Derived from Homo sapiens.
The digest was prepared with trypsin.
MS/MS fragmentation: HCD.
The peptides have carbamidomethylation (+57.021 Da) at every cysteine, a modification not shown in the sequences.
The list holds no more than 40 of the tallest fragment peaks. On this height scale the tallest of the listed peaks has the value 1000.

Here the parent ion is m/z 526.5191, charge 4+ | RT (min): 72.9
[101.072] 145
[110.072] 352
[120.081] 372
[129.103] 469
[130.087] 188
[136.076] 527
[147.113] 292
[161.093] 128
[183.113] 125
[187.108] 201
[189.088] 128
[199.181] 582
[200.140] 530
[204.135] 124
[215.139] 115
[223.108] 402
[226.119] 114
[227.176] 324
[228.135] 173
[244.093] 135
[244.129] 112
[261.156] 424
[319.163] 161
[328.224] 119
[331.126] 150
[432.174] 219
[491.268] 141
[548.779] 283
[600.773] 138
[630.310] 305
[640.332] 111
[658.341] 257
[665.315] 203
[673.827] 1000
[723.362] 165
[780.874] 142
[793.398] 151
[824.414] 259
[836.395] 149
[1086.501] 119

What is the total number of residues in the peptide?
Its length is 18 residues.

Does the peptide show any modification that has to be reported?
No modifications to list.

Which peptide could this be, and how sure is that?
LLTSQDVSYDEARNLHNK (0.99)

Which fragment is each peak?
147.113 -> y1+ +K | 261.156 -> y2+ +N | 491.268 -> y8++ | 548.779 -> y9++ +D | 630.310 -> y10++ +Y | 673.827 -> y11++ +S | 723.362 -> y12++ +V | 780.874 -> y13++ +D | 227.176 -> b2+ +LL | 328.224 -> b3+ +T | 658.341 -> b6+ +SQD | 129.103 -> y1-H2O+ | 130.087 -> y1-NH3+ | 244.129 -> y2-NH3+ | 665.315 -> y11-NH3++ | 836.395 -> y14-NH3++ | 640.332 -> b6-H2O+ | 199.181 -> a2+ | 161.093 -> internal-TS-CO | 187.108 -> internal-VS | 189.088 -> internal-TS | 200.140 -> internal-NL-CO | 215.139 -> internal-LT | 228.135 -> internal-NL | 244.093 -> internal-QD | 331.126 -> internal-SQD | 432.174 -> internal-TSQD | 101.072 -> Q immonium | 110.072 -> H immonium | 136.076 -> Y immonium

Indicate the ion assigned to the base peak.
Peak at m/z 673.827, assigned y11++: the last 11 residues (SYDEARNLHNK), charge 2+.

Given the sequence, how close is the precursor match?
The mass error is +3.8 ppm, as the calculated m/z is 526.5171.

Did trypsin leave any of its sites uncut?
Missed cleavages: 1; C-terminal to R13.